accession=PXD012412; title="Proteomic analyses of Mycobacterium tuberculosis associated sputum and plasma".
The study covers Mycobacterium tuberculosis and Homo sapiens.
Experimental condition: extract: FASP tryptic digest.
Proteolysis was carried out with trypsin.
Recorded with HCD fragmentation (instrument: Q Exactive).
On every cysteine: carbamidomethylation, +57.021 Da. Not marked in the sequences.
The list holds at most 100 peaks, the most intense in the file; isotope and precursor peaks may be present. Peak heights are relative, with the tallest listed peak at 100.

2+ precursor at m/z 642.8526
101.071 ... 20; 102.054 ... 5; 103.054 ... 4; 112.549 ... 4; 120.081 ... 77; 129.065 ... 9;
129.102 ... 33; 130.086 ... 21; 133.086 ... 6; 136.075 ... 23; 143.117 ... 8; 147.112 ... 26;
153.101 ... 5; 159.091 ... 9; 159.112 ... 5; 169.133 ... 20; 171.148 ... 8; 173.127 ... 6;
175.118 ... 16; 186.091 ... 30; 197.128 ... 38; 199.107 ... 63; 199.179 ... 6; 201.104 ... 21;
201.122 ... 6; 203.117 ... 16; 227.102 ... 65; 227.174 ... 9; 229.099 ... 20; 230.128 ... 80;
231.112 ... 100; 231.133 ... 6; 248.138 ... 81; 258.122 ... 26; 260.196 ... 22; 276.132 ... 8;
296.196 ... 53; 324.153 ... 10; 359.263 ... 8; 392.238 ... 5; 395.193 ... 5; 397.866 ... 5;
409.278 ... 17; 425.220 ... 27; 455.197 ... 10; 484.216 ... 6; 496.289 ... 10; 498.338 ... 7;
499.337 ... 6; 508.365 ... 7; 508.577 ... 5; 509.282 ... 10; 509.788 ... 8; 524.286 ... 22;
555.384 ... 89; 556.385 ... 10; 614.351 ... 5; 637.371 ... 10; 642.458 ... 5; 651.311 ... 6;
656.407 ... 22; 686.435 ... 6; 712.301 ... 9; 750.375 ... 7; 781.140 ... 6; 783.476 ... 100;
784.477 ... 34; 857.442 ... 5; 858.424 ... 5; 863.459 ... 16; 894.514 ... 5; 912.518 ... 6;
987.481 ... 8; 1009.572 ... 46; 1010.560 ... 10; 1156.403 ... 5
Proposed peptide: QFPEPMPVVLK - very high
PTMs: none
Molecular formula: C61H97N13O15S
Mass error: -3.2 ppm
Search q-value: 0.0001
Species: Homo sapiens
Stretches of unproven order: Q1-F2, P5-M6, P7-V8
Ion assignments:
a1	101.07
Imm-E	102.05
Imm-F	120.08
y1-H2O	129.10
y1-NH3	130.09
y1	147.11
a2	248.14
b2-H2O	258.12
y2	260.20
b2	276.13
internal PVV	296.20
internal PEP	324.15
y3	359.26
y7²⁺	392.24
internal PVVL	409.28
internal PMPV	425.22
internal PEPM	455.20
b4-H2O	484.22
internal PMPVV	524.29
y5	555.38
y5 M+1	556.39
internal PMPVVL	637.37
internal PEPMPV	651.31
y7	783.48
y7 M+1	784.48
y8-H2O	894.51
y8	912.52
y9	1009.57